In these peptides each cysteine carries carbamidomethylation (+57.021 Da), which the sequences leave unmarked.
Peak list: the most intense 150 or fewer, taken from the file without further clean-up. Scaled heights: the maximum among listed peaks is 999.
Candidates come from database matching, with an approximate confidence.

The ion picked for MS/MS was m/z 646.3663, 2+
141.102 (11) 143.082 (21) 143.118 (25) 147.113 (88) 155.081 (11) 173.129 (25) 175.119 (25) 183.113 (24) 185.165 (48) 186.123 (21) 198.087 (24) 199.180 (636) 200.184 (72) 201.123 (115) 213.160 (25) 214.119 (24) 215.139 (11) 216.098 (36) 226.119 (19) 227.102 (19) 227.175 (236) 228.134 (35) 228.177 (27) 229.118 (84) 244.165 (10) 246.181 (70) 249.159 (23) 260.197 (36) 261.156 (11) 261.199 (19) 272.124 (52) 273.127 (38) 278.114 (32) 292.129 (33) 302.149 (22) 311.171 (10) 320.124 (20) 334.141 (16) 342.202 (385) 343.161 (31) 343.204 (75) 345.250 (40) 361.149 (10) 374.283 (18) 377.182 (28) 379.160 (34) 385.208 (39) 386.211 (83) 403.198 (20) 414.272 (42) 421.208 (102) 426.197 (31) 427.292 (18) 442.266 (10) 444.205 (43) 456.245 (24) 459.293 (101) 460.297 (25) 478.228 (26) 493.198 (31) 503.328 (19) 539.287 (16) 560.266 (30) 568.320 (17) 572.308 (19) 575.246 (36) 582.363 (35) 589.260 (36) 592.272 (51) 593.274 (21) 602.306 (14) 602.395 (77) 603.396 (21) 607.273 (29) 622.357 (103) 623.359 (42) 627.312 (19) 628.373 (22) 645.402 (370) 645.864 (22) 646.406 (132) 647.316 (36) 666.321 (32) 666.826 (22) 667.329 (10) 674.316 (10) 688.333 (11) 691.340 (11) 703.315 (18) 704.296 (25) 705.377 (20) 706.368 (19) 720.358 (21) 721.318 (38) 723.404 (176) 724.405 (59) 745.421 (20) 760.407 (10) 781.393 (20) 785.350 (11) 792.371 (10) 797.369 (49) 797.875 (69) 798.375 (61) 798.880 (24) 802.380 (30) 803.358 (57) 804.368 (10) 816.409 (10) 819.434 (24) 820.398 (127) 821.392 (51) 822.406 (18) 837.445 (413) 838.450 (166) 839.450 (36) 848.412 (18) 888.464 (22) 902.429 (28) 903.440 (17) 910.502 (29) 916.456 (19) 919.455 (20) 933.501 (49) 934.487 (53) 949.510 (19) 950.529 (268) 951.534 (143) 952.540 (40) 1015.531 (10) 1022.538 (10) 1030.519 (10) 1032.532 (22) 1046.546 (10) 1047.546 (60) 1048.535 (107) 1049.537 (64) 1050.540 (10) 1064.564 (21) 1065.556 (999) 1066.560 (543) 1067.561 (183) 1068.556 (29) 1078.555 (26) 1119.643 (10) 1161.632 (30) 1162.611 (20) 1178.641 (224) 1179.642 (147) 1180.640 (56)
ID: ILDLNTYNVVK
P(correct): 99%
Molecular formula: C59H98N14O18
Calculated mass: 1290.7184 Da
Precursor mass error: -0.2 ppm
Share of listed intensity explained: 67%
Organism: Homo sapiens
Assignments: 147.11 is y1; 246.18 is y2; 345.25 is y3; 459.29 is y4; 622.36 is y5; 723.40 is y6; 837.45 is y7; 950.53 is y8; 1065.56 is y9; 1178.64 is y10; 227.18 is b2; 342.20 is b3; 1046.55 is b9; 442.27 is y4-NH3; 819.43 is y7-H2O; 933.50 is y8-NH3; 1047.55 is y9-H2O; 1048.54 is y9-NH3; 816.41 is b7-NH3; 199.18 is a2; 186.12 is NV-CO internal; 198.09 is NT-H2O internal; 201.12 is LD-CO internal; 214.12 is NV internal; 216.10 is NT internal; 228.13 is LN internal; 229.12 is LD internal; 278.11 is YN internal; 343.16 is DLN internal; 361.15 is NTY-H2O internal; 377.18 is YNV internal; 379.16 is NTY internal; 444.21 is DLNT internal; 456.25 is LDLN internal; 478.23 is TYNV internal; 200.18 is a2 isotope; 228.18 is b2 isotope; 343.20 is b3 isotope; 460.30 is y4 isotope; 623.36 is y5 isotope; 724.41 is y6 isotope; 838.45 is y7 isotope; 839.45 is y7 2nd isotope; 951.53 is y8 isotope; 952.54 is y8 2nd isotope; 1049.54 is y9-NH3 isotope; 1050.54 is y9-NH3 2nd isotope; 1066.56 is y9 isotope; 1067.56 is y9 2nd isotope; 1068.56 is y9 3rd isotope; 1179.64 is y10 isotope; 1180.64 is y10 2nd isotope

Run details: Organism: Homo sapiens. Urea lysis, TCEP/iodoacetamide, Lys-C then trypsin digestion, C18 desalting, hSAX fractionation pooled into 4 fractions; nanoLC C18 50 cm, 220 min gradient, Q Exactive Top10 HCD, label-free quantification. Sample conditions: strain: NB4; material: cells; medium: RPMI-1640; method: label-free nanoLC-MS/MS, Q Exactive, Top10 HCD. Fragmentation method: HCD.